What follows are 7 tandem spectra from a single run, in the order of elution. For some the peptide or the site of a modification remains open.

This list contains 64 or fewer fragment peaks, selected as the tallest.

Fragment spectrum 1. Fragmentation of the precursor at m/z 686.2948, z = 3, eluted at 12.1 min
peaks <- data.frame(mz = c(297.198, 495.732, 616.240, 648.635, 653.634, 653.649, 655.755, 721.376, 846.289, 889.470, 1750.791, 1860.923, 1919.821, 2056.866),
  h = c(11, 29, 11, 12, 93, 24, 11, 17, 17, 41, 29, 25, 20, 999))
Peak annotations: 721.376 = y7; 889.470 = y9 +PA; 1919.821 = y18; 1750.791 = y17-H3PO4; 653.634 = precursor-H3PO4^3; 2056.866 = precursor
Hits:
1. HASSS(ph)PES(ph)PKPAPAPGSHR (prob. 0.25)
2. HAS(ph)SSPES(ph)PKPAPAPGSHR (prob. 0.10)
3. HASS(ph)SPES(ph)PKPAPAPGSHR (prob. 0.10)
4. HASS(ph)S(ph)PESPKPAPAPGSHR (prob. 0.05)
5. other (prob. 0.50)

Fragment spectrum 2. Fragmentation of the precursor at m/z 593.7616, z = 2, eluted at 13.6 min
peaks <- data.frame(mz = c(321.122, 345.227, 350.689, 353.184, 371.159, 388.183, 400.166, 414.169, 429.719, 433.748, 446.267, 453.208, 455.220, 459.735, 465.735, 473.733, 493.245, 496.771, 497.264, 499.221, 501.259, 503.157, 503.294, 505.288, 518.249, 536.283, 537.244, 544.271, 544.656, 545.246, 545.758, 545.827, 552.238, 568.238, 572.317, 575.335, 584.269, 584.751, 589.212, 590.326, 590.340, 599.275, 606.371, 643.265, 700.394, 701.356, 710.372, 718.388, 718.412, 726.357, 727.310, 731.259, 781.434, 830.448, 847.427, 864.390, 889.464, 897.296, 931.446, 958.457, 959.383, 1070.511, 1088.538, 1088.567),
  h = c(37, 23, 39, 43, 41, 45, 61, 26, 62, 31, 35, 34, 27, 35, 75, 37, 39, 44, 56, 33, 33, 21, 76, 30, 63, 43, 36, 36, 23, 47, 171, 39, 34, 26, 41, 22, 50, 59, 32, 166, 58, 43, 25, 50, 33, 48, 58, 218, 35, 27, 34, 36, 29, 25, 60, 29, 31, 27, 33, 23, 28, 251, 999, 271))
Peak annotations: 345.227 = y3 +GIR; 446.267 = y4 +T; 503.294 = y5 +G; 590.326 = y6 +S; 718.388 = y7 +Q; 847.427 = y8 +E; 572.317 = y6-H2O; 701.356 = y7-NH3; 350.689 = y7-H2O^2; 465.735 = y9-H3PO4^2; 501.259 = y10-H3PO4^2; 371.159 = b4-H3PO4; 499.221 = b5-H3PO4; 643.265 = b7-H3PO4; 584.751 = precursor-H2O^2
Hits:
1. SAT(ph)EQSGTGIR (prob. 0.65)
2. S(ph)ATEQSGTGIR (prob. 0.35)
Protein match: Apoptosis-inducing factor 1, mitochondrial (AIFM1, O95831)

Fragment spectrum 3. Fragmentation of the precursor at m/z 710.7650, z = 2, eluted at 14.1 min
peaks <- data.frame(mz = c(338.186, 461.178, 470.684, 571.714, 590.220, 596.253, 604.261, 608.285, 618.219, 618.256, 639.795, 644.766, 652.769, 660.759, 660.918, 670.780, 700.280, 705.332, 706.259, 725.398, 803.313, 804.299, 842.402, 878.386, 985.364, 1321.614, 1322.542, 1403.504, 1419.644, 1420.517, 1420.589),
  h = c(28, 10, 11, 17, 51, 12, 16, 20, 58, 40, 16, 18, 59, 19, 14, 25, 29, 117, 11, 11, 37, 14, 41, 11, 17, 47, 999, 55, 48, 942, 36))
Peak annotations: 338.186 = y2 +YR; 706.259 = y6; 803.313 = y7 +P; 470.684 = y8^2 +H; 571.714 = y10^2 +SD; 618.219 = b5; 608.285 = y6-H3PO4; 705.332 = y7-H3PO4; 842.402 = y8-H3PO4; 604.261 = y11-H3PO4^2; 985.364 = b10-H3PO4; 590.220 = a5; 1420.517 = precursor
Hits:
1. DYSDHPS(ph)GGSYR (prob. 0.50)
2. DYSDHPSGGS(ph)YR (prob. 0.40)

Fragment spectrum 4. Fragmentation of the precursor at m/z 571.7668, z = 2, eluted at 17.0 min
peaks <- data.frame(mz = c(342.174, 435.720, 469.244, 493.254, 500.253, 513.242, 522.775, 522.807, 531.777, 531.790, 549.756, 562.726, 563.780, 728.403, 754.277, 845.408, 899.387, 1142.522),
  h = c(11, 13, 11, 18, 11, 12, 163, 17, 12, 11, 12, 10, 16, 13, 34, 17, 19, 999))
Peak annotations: 899.387 = y7; 754.277 = b6; 435.720 = b8-H3PO4^2; 522.775 = precursor-H3PO4^2; 1142.522 = precursor
Hits:
1. SRS(ph)EVDLTR (prob. 0.80)
2. S(ph)RSEVDLTR (prob. 0.05)
Protein match: GMP reductase 2 (GMPR2, Q9P2T1)

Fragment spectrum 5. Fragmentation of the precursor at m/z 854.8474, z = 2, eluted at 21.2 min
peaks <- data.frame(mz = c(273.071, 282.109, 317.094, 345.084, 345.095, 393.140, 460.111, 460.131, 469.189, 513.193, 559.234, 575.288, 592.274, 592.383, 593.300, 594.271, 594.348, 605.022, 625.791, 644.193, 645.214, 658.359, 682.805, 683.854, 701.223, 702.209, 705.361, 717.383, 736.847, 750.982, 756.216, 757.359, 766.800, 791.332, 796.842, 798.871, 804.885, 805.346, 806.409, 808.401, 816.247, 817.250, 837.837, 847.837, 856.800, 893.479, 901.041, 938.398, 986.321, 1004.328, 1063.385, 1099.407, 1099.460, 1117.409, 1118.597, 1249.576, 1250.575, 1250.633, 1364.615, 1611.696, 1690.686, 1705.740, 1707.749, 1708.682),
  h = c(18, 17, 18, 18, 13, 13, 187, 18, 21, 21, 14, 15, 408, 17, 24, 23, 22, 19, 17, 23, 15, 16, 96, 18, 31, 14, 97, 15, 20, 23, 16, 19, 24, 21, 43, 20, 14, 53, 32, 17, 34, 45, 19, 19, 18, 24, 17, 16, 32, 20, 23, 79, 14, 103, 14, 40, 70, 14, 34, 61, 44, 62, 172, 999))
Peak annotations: 592.274 = y5; 705.361 = y6 +L; 806.409 = y7 +T; 1249.576 = y12; 1364.615 = y13 +D; 682.805 = y13^2; 345.084 = b2 +TY(ph); 460.111 = b3 +D; 644.193 = b5 +PS; 701.223 = b6 +G; 816.247 = b7 +D; 1004.328 = b9 +ST; 1117.409 = b10 +L; 986.321 = b9-H2O; 1099.407 = b10-H2O; 317.094 = a2; 1708.682 = precursor
Hits:
1. TY(ph)DPSGDSTLPTC(cam)SK (prob. 0.99)
Bond coverage: 8 of 14; Protein match: Nucleolar protein 58 (NOP58, Q9Y2X3); Order not fixed by the main ion series: T1-Y2, P4-S5, P11-K15

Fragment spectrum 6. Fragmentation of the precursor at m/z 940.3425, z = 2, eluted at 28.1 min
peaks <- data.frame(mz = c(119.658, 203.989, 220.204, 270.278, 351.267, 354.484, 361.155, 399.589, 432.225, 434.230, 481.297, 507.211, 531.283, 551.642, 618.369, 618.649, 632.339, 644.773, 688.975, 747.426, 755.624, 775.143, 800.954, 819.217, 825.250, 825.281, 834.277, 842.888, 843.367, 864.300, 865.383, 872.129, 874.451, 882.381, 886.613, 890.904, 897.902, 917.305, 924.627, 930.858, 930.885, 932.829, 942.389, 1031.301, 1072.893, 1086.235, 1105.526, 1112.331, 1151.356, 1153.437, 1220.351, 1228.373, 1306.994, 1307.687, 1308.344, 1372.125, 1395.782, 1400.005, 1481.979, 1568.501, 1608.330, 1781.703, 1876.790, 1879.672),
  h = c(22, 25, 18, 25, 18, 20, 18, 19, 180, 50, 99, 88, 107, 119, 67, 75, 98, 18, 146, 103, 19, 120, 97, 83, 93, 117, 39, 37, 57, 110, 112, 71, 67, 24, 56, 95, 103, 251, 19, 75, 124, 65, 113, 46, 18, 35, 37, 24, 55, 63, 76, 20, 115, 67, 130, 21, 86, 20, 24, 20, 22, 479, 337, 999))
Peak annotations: 432.225 = y3 +EQR; 531.283 = y4 +V; 632.339 = y5 +T; 874.451 = y7 +EL; 1879.672 = precursor
Hits:
1. YYS(ph)DS(ph)DDELTVEQR (prob. 0.30)
2. YY(ph)SDS(ph)DDELTVEQR (prob. 0.25)
3. Y(ph)YSDS(ph)DDELTVEQR (prob. 0.15)
4. Y(ph)Y(ph)SDSDDELTVEQR (prob. 0.05)
5. other (prob. 0.25)

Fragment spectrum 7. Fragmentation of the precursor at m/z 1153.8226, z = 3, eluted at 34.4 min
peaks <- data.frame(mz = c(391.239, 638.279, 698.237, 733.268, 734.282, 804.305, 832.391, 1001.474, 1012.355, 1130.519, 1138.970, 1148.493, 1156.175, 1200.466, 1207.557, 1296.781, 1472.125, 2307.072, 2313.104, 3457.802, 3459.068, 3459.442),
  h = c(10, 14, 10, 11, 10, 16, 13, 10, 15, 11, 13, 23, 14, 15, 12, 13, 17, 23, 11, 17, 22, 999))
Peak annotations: 1472.125 = y26^2; 733.268 = b7; 804.305 = b8 +A; 3459.442 = precursor
Hits:
1. DGDTQTDAGGEPDSLGQQPTDTPY(ph)EWDLDKK (prob. 0.30)
2. DGDTQTDAGGEPDSLGQQPTDT(ph)PYEWDLDKK (prob. 0.15)
3. DGDTQTDAGGEPDS(ph)LGQQPTDTPYEWDLDKK (prob. 0.05)
4. other (prob. 0.50)

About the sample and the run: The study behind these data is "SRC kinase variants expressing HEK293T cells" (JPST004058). Derived from Homo sapiens. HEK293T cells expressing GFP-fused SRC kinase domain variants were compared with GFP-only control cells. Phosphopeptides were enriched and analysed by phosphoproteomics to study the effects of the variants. Recorded for this sample: strain: HEK293T; material: cell lysate; extract: TiO2 phosphopeptide enrichment. Cleaved with trypsin.